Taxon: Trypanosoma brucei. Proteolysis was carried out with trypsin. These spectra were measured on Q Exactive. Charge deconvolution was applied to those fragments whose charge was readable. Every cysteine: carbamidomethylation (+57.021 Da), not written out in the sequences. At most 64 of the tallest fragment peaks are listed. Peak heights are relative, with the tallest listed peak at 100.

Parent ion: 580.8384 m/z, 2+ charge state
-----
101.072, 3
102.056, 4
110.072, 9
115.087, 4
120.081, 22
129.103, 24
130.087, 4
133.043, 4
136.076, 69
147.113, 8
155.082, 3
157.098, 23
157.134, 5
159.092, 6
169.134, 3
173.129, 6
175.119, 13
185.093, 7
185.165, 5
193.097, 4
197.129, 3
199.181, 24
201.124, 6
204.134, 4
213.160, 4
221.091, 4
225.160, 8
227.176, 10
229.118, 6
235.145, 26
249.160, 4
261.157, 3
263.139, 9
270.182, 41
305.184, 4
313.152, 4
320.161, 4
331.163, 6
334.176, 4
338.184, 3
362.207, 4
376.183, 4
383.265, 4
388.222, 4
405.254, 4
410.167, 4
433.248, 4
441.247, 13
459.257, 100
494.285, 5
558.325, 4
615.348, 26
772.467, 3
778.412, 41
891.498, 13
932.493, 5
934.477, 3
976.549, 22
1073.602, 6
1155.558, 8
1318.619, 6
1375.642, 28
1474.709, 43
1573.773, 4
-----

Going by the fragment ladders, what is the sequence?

For the precursor at m/z 580.8384 in charge state 2+, the neutral mass is 1159.662 Da.

y series read C-terminus first; origin at water plus a proton (19.018):
y1 147.113: +128.095 = K
y2 204.134: +57.021 = G
y3 305.184: +101.050 = T
y4 362.207: +57.023 = G
y5 459.257: +97.050 = P
y6 558.325: +99.068 = V
y7 615.348: +57.023 = G
y8 778.412: +163.064 = Y
y9 891.498: +113.086 = L/I
Going from the last y ion to the whole peptide (MH+): 269.17 = a gap that could be L/I + R

b ions, from the N-terminus, starting at a proton (1.007):
b 157.098: +156.091 = a gap that could be R, or G + V
b 270.182: +113.084 = L/I
b 383.265: +113.083 = L/I

So far the sequence reads [156.091]LLYGVPGTGK, with masses in place of the unread parts. Mass does not tell L from I, so L stands for either.

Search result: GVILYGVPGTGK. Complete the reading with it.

- GV: calculated 156.090, observed 156.091
The whole peptide comes to 1159.660 Da, against 1159.662 measured.

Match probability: 99%
Peak identities: 129.103 is a2 | 130.087 is y1-NH3 | 136.076 is Imm-Y | 147.113 is y1 | 155.082 is int(PG) | 157.098 is b2 | 169.134 is int(VP-CO) | 185.165 is int(VI-CO) | 193.097 is int(YG-CO) | 197.129 is int(VP) | 199.181 is int(IL-CO) | 204.134 is y2 | 213.160 is int(VI) | 221.091 is int(YG) | 227.176 is int(IL) | 270.182 is b3 | 305.184 is y3 | 313.152 is int(PGTG) | 320.161 is int(YGV) | 334.176 is int(LYG) | 362.207 is y4 | 383.265 is b4 | 433.248 is int(LYGV) | 441.247 is y5-H2O | 459.257 is y5 | 494.285 is y10-NH3²⁺ | 558.325 is y6 | 615.348 is y7 | 778.412 is y8 | 891.498 is y9